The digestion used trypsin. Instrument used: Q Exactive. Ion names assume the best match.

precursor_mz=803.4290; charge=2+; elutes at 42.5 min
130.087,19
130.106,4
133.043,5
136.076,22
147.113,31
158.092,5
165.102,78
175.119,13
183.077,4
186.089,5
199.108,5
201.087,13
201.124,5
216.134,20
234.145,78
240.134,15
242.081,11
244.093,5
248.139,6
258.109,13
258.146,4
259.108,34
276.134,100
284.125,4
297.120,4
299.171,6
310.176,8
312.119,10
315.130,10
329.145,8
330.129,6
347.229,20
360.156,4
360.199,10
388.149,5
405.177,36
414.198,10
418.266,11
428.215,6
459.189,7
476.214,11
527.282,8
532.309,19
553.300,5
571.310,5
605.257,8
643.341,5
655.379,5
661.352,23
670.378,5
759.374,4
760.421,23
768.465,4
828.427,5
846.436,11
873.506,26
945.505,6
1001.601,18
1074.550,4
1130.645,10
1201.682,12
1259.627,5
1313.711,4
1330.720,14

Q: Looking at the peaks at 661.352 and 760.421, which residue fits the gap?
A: The peaks are 99.069 apart, matching valine (V) with residue mass 99.068.

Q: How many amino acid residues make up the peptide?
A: It contains 14 residues.

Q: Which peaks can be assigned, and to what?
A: y1 +K at 147.113, y2 +S at 234.145, y3 +L at 347.229, y4 +A at 418.266, y5 +N at 532.309, y6 +E at 661.352, y7 +V at 760.421, y8 +L at 873.506, y9 +K at 1001.601, y10 +E at 1130.645, y11 +A at 1201.682, y12 +E at 1330.720, b2 +FQ at 276.134, b3 +E at 405.177, b4 +A at 476.214, b5 +E at 605.257, b7 +KL at 846.436, b8 +V at 945.505, b9 +E at 1074.550, b11 +NA at 1259.627, y1-NH3 at 130.087, y2-H2O at 216.134, y6-H2O at 643.341, b2-NH3 at 259.108, b3-NH3 at 388.149, b4-NH3 at 459.189, b7-H2O at 828.427, a2 at 248.139, int NA-CO at 158.092, int EA-H2O at 183.077, int NA at 186.089, int EA at 201.087, int LS at 201.124, int EK-H2O at 240.134, int EN at 244.093, int QE at 258.109, int EK at 258.146, int ENA-H2O at 297.120, int NAL at 299.171, int EAE-H2O at 312.119, int ENA at 315.130, int QEA at 329.145, int EAE at 330.129, int VENA at 414.198, int ENAL at 428.215

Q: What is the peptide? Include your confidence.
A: FQEAEKLVENALSK
Assignment confidence: 0.99